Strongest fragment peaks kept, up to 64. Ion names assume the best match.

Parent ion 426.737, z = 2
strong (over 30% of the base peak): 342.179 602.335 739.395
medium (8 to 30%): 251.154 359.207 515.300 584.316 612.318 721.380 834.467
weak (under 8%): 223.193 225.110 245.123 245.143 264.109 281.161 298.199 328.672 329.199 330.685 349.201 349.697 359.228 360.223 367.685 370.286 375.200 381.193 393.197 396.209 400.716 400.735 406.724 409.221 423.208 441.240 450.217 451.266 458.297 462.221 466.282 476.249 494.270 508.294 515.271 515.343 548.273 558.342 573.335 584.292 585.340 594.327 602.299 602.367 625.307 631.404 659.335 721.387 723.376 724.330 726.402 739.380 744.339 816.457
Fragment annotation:
y2-NH3: 245.123
b2: 251.154
b7-H2O++: 330.685
y3-NH3: 342.179
y3: 359.207
HSGV internal: 381.193
y4-NH3: 441.240
a5: 466.282
b5: 494.270
y5: 515.300
y6-H2O: 584.316
y6: 602.335
y7-H2O: 721.380
y7: 739.380
Peptide call: LHSGVPSR
Match confidence: 0.95
Modifications: none
Chemical formula: C36H61N13O11
Intensity explained: 63%

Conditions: Organism(s): Arabidopsis thaliana. Conditions of this sample: material: seedlings; time: 10 days; extract: anti-GFP immunoprecipitation. Protease: trypsin. Which instrument and fragmentation? timsTOF Pro and CID.